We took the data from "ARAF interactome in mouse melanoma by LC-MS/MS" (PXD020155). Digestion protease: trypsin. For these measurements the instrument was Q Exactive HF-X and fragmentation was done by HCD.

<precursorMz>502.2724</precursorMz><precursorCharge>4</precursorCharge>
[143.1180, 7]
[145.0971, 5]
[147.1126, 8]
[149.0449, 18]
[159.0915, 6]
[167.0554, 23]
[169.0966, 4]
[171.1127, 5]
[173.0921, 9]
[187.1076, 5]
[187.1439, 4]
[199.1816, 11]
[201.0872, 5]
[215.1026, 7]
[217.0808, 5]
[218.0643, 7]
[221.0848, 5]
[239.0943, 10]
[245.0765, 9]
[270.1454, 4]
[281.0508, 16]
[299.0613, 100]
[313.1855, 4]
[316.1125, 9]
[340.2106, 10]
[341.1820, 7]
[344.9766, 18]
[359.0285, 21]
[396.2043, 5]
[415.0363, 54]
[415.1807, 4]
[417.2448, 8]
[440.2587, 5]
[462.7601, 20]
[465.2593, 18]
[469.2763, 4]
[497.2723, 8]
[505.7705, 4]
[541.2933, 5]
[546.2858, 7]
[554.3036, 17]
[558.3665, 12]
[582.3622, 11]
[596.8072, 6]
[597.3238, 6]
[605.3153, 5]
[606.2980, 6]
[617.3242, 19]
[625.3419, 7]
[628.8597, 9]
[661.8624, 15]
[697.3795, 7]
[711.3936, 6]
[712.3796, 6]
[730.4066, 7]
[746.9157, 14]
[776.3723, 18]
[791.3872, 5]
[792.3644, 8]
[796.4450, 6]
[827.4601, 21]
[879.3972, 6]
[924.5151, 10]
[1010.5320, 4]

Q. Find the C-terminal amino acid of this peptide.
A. K, that is, lysine.

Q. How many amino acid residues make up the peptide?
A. It has 19 residues.

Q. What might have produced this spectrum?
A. {"VDEAVAVLQAHQAKEAAQK": 0.98}

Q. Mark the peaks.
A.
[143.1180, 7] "unknown"
[145.0971, 5] "unknown"
[147.1126, 8] "y1"
[149.0449, 18] "unknown"
[159.0915, 6] "unknown"
[167.0554, 23] "unknown"
[169.0966, 4] "unknown"
[171.1127, 5] "unknown"
[173.0921, 9] "unknown"
[187.1076, 5] "a2"
[187.1439, 4] "unknown"
[199.1816, 11] "unknown"
[201.0872, 5] "unknown"
[215.1026, 7] "b2"
[217.0808, 5] "unknown"
[218.0643, 7] "unknown"
[221.0848, 5] "unknown"
[239.0943, 10] "unknown"
[245.0765, 9] "unknown"
[270.1454, 4] "unknown"
[281.0508, 16] "unknown"
[299.0613, 100] "unknown"
[313.1855, 4] "unknown"
[316.1125, 9] "unknown"
[340.2106, 10] "unknown"
[341.1820, 7] "unknown"
[344.9766, 18] "unknown"
[359.0285, 21] "unknown"
[396.2043, 5] "unknown"
[415.0363, 54] "unknown"
[415.1807, 4] "b4"
[417.2448, 8] "y4"
[440.2587, 5] "unknown"
[462.7601, 20] "unknown"
[465.2593, 18] "unknown"
[469.2763, 4] "unknown"
[497.2723, 8] "unknown"
[505.7705, 4] "y9^2"
[541.2933, 5] "y10^2"
[546.2858, 7] "y5"
[554.3036, 17] "unknown"
[558.3665, 12] "unknown"
[582.3622, 11] "unknown"
[596.8072, 6] "y11-NH3^2"
[597.3238, 6] "unknown"
[605.3153, 5] "y11^2"
[606.2980, 6] "unknown"
[617.3242, 19] "unknown"
[625.3419, 7] "unknown"
[628.8597, 9] "unknown"
[661.8624, 15] "y12^2"
[697.3795, 7] "unknown"
[711.3936, 6] "y13^2"
[712.3796, 6] "unknown"
[730.4066, 7] "unknown"
[746.9157, 14] "y14^2"
[776.3723, 18] "unknown"
[791.3872, 5] "unknown"
[792.3644, 8] "unknown"
[796.4450, 6] "y15^2"
[827.4601, 21] "unknown"
[879.3972, 6] "unknown"
[924.5151, 10] "unknown"
[1010.5320, 4] "y9"